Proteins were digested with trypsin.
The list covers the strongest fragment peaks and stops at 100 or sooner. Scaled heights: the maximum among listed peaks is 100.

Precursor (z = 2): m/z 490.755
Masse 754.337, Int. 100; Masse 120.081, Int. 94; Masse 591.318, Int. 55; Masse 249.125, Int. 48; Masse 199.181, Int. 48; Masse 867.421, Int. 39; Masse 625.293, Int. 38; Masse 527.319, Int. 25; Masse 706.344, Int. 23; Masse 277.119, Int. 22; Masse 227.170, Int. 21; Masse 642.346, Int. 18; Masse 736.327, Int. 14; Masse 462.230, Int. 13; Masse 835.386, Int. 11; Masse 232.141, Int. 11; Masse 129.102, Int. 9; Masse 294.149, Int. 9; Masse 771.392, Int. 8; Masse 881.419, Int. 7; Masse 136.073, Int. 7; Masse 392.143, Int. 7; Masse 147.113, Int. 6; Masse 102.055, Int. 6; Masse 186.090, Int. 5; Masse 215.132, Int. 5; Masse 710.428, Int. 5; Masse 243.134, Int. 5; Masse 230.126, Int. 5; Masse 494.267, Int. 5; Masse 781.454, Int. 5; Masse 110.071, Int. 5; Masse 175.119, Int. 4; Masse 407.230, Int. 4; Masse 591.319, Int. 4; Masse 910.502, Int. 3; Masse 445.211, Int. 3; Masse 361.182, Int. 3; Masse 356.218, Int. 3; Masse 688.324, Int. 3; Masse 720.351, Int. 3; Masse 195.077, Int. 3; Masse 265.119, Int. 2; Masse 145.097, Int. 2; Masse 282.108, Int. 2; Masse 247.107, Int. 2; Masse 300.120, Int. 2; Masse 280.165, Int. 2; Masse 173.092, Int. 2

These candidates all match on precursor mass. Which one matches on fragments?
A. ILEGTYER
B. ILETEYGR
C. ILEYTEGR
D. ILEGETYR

Candidate C.

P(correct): 99%
Peak annotations:
* 102.055 = imm E
* 136.073 = imm Y
* 175.119 = y1
* 199.181 = a2
* 232.141 = y2
* 356.218 = b3
* 361.182 = y3
* 462.230 = y4
* 625.293 = y5
* 736.327 = y6-H2O
* 754.337 = y6
* 867.421 = y7